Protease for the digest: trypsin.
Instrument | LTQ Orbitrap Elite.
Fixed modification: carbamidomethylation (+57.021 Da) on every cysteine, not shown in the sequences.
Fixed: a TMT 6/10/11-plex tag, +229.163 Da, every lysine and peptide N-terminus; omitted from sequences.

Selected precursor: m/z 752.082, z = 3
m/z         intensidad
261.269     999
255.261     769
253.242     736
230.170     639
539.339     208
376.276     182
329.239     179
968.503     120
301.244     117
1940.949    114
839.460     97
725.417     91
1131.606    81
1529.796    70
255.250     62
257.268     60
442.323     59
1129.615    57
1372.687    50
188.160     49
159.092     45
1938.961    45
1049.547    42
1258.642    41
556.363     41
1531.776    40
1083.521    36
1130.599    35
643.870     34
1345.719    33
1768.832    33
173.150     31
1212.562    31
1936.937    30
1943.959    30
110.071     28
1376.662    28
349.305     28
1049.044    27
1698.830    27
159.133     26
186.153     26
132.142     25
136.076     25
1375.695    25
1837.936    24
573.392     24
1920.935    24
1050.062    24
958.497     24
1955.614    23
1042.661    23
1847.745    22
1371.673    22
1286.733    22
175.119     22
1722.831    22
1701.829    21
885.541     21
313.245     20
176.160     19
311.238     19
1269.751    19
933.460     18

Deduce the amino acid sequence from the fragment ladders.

The precursor ion at m/z 752.082 carries charge 3+, so its neutral mass is 2253.224 Da.

The y series goes from the C-terminus, and its starting value is water plus a proton (19.018):
y1 376.276: +357.258 = K(+229.16)
y2 539.339: +163.063 = Y
y3 725.417: +186.078 = W
y4 839.460: +114.043 = N
y5 968.503: +129.043 = E
y6 1083.521: +115.018 = D
y7 1212.562: +129.041 = E
MH+ minus the last y ion: 1041.67 = a stretch that the mass alone does not identify

b ladder (N-terminus first), start = proton (1.007):
b1 329.239: +328.232 = V with the terminal +229.16
b2 442.323: +113.084 = L/I
b3 556.363: +114.040 = N
b5 1042.661: +486.298 = a gap consistent with E + K(+229.16)
b7 1286.733: +244.072 = a gap consistent with D + E, or M(+15.99) + P

Together the steps give VLN(486.298 Da)EDENWYK, with each open stretch written as its mass. I and L are not distinguished.

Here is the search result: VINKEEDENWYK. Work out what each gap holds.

The gap of 486.298 is K[TMT6plex]E, calculated 486.300.
The whole peptide comes to 2253.225 Da, against 2253.224 measured.

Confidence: 0.99
Fragment ions:
136.08 → Imm-Y
159.09 → Imm-W
230.17 → cleaved tag
301.24 → a1
329.24 → b1
376.28 → y1
442.32 → b2
539.34 → y2
556.36 → b3
643.87 → b7++
725.42 → y3
839.46 → y4
968.50 → y5
1042.66 → b5
1083.52 → y6
1212.56 → y7
1286.73 → b7
1529.80 → b9